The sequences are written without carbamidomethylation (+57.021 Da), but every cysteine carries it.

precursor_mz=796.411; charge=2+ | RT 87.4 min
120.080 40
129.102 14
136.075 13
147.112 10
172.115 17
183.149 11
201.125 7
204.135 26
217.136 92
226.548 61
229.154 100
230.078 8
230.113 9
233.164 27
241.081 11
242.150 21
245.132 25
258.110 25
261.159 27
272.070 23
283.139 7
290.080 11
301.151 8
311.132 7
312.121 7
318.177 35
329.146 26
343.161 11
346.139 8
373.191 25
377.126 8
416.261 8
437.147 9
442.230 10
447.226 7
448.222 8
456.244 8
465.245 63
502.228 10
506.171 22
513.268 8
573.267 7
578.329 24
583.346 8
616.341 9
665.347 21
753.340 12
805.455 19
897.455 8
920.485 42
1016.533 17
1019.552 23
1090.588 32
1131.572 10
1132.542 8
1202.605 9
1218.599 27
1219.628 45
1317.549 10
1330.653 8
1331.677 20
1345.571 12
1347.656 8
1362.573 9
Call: MLQEAVDNLIFNGK, confident
Elemental formula: C70H114N18O22S | Calculated monoisotopic mass: 1590.8076 Da | Matched intensity: 61% | Bond coverage: 11 of 13 | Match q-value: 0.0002
Fragment matches:
  147.112 y(1)
  204.135 y(2)
  318.177 y(3)
  465.245 y(4)
  578.329 y(5)
  805.455 y(7)
  920.485 y(8)
  1019.552 y(9)
  1090.588 y(10)
  1219.628 y(11)
  245.132 b(2)
  373.191 b(3)
  502.228 b(4)
  573.267 b(5)
  129.102 y(1)-H2O
  301.151 y(3)-NH3
  448.222 y(4)-NH3
  1202.605 y(11)-NH3
  1330.653 y(12)-NH3
  665.347 y(12)-H2O^2
  217.136 a(2)
  230.078 internal-DN
  230.113 internal-QE-CO
  233.164 internal-IF-CO
  242.150 internal-LQ
  258.110 internal-QE
  261.159 internal-IF
  311.132 internal-QEA-H2O
  329.146 internal-QEA
  343.161 internal-DNL
  442.230 internal-LQEA
  456.244 internal-DNLI
  120.080 immonium F

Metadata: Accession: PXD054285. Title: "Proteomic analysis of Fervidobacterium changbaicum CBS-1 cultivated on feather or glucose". Taxonomy: Fervidobacterium changbaicum. Bead-beating protein extraction, short SDS-PAGE migration, single band excision, cysteine alkylation, trypsin digestion; Exploris 480 data-dependent acquisition, label-free spectral counting. Sample conditions: strain: CBS-1; genome: CP026721. Cleaved with trypsin. MS instrument: Orbitrap Exploris 480.